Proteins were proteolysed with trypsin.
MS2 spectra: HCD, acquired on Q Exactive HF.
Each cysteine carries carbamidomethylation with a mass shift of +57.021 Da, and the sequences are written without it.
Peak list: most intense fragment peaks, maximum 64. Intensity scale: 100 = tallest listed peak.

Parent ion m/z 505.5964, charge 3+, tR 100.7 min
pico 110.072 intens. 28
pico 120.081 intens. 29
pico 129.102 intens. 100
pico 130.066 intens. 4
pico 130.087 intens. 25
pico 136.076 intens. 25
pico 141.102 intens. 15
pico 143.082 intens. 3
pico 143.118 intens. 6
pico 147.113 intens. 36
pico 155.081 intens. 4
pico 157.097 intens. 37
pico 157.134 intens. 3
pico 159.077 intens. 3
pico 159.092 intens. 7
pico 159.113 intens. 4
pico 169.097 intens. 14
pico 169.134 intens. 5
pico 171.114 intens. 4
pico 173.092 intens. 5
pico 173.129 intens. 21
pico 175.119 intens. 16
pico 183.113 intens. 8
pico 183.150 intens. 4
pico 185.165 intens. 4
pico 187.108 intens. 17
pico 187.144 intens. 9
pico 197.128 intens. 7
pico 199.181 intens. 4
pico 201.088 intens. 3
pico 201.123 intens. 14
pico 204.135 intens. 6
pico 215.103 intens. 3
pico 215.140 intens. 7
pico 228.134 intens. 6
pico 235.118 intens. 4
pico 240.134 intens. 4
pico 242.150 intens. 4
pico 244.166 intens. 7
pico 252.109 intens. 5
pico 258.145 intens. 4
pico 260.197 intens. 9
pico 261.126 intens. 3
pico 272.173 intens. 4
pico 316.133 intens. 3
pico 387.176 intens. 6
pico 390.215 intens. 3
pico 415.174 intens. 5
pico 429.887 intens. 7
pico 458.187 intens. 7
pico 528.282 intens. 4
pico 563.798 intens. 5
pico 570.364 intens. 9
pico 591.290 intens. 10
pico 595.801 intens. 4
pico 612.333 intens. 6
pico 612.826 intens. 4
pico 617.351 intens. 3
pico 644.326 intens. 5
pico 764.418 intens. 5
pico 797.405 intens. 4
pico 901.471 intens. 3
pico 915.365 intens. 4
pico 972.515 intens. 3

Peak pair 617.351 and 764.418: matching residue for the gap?
The gap comes to 147.067. The residue that fits is phenylalanine (F), residue mass 147.068.

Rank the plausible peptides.
GVAPAM(ox)AHFDELLK
Confidence in the match: 0.99

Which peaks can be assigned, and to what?
110.072 is imm H | 120.081 is imm F | 129.102 is a2 | 130.087 is y1-NH3 | 141.102 is int(AP-CO) | 143.118 is int(VA-CO) | 147.113 is y1 | 157.097 is b2 | 169.097 is int(AP) | 171.114 is int(VA) | 187.144 is y3++ | 228.134 is b3 | 240.134 is int(APA) | 260.197 is y2 | 316.133 is int(PAM(ox)) | 429.887 is y11+++ | 563.798 is y10-CH4SO++ | 595.801 is y10++ | 617.351 is y5 | 644.326 is y11++ | 764.418 is y6 | 901.471 is y7 | 972.515 is y8